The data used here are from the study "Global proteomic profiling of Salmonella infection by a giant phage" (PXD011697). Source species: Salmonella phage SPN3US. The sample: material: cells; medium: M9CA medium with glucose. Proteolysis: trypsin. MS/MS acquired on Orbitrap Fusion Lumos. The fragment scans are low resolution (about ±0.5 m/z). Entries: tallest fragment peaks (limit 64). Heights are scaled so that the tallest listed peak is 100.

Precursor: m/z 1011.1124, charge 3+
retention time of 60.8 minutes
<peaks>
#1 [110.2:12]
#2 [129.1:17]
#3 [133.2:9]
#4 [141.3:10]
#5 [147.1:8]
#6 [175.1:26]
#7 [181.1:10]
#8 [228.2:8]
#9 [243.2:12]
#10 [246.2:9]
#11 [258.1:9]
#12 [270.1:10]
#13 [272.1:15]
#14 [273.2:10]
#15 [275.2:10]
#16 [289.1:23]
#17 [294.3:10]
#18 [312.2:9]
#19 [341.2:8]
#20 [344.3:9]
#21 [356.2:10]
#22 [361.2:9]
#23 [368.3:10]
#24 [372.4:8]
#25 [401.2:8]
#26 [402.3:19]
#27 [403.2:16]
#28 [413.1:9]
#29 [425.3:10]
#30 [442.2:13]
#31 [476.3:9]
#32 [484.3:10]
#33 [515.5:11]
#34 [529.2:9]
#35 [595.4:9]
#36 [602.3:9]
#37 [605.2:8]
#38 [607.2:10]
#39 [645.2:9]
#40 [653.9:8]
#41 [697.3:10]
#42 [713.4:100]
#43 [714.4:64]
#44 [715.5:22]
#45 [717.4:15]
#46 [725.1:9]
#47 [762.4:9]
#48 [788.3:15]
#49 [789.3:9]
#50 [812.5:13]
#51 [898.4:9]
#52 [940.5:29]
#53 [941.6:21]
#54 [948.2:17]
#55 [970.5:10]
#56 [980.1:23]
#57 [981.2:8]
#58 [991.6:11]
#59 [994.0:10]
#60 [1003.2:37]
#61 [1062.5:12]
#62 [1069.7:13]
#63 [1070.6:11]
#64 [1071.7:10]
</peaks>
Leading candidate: SC[+57.0215]GHC[+57.0215]DAC[+57.0215]ISGNQINC[+57.0215]QEGAVPTILNR [almost certain]
Formula: C119H195N41O44S4
Error: -0.4 ppm
Intensity explained: 38%
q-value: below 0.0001
Neutral mass: 3030.315 Da
Annotation:
<peaks>
#1 [110.2:12] H immonium
#2 [129.1:17] n/a
#3 [133.2:9] n/a
#4 [141.3:10] n/a
#5 [147.1:8] n/a
#6 [175.1:26] y1
#7 [181.1:10] n/a
#8 [228.2:8] n/a
#9 [243.2:12] n/a
#10 [246.2:9] n/a
#11 [258.1:9] n/a
#12 [270.1:10] n/a
#13 [272.1:15] n/a
#14 [273.2:10] n/a
#15 [275.2:10] n/a
#16 [289.1:23] y2
#17 [294.3:10] n/a
#18 [312.2:9] n/a
#19 [341.2:8] n/a
#20 [344.3:9] n/a
#21 [356.2:10] n/a
#22 [361.2:9] n/a
#23 [368.3:10] n/a
#24 [372.4:8] n/a
#25 [401.2:8] n/a
#26 [402.3:19] y3
#27 [403.2:16] n/a
#28 [413.1:9] n/a
#29 [425.3:10] n/a
#30 [442.2:13] b4
#31 [476.3:9] n/a
#32 [484.3:10] n/a
#33 [515.5:11] y4
#34 [529.2:9] n/a
#35 [595.4:9] n/a
#36 [602.3:9] b5
#37 [605.2:8] n/a
#38 [607.2:10] n/a
#39 [645.2:9] n/a
#40 [653.9:8] n/a
#41 [697.3:10] n/a
#42 [713.4:100] y6
#43 [714.4:64] n/a
#44 [715.5:22] n/a
#45 [717.4:15] b6
#46 [725.1:9] n/a
#47 [762.4:9] n/a
#48 [788.3:15] b7
#49 [789.3:9] b7 iso1
#50 [812.5:13] y7
#51 [898.4:9] n/a
#52 [940.5:29] y9
#53 [941.6:21] y9 iso1
#54 [948.2:17] b8
#55 [970.5:10] n/a
#56 [980.1:23] n/a
#57 [981.2:8] n/a
#58 [991.6:11] n/a
#59 [994.0:10] n/a
#60 [1003.2:37] n/a
#61 [1062.5:12] n/a
#62 [1069.7:13] y10
#63 [1070.6:11] y10 iso1
#64 [1071.7:10] n/a
</peaks>